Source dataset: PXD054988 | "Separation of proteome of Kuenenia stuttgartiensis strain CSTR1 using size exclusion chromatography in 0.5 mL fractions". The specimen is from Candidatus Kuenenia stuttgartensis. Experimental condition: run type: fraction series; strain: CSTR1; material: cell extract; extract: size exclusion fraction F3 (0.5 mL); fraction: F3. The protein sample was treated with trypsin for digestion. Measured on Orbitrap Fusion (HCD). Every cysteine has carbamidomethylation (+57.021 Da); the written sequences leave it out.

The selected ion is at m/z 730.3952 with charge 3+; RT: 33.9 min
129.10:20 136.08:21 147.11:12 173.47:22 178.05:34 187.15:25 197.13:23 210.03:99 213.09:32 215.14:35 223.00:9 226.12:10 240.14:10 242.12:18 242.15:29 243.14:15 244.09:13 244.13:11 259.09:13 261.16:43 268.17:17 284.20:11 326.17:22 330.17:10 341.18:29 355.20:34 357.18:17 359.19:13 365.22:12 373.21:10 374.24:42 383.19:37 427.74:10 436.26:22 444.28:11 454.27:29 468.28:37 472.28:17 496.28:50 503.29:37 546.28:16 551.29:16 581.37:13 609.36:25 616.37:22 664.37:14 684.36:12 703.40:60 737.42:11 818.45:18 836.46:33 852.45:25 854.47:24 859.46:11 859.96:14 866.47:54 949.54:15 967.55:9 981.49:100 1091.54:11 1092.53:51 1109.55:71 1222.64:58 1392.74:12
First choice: ITASVPDLGILQDYSLELNK
Confidence in the match: 0.99
Not ruled out: n/a
PTMs: none
Precursor mass error: +0.5 ppm
Matched intensity: 74%
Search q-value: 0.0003
Organism: Kuenenia stuttgartiensis
Measured neutral mass: 2188.164 Da
Fragment assignments:
129.10 20 y1-H2O
136.08 21 imm(Y)
147.11 12 y1
173.47 22 ?
178.05 34 ?
187.15 25 a2
197.13 23 b2-H2O
210.03 99 ?
213.09 32 internal PD
215.14 35 b2
223.00 9 ?
226.12 10 ?
240.14 10 ?
242.12 18 ?
242.15 29 internal LQ
243.14 15 internal LE
244.09 13 internal QD
244.13 11 y2-NH3
259.09 13 ?
261.16 43 y2
268.17 17 b3-H2O
284.20 11 internal LGI
326.17 22 internal PDL
330.17 10 internal SLE
341.18 29 ?
355.20 34 b4-H2O
357.18 17 internal LQD
359.19 13 internal TASV
365.22 12 ?
373.21 10 b4
374.24 42 y3
383.19 37 internal PDLG
427.74 10 ?
436.26 22 ?
444.28 11 a5
454.27 29 b5-H2O
468.28 37 ?
472.28 17 b5
496.28 50 internal PDLGI
503.29 37 y4
546.28 16 y9-H2O++
551.29 16 ?
581.37 13 ?
609.36 25 internal PDLGIL
616.37 22 y5
664.37 14 ?
684.36 12 b7
703.40 60 y6
737.42 11 ?
818.45 18 ?
836.46 33 b9-H2O
852.45 25 ?
854.47 24 b9
859.46 11 y15++
859.96 14 y15++ M+1
866.47 54 y7
949.54 15 b10-H2O
967.55 9 b10
981.49 100 y8
1091.54 11 y9-H2O
1092.53 51 y9-NH3
1109.55 71 y9
1222.64 58 y10
1392.74 12 y12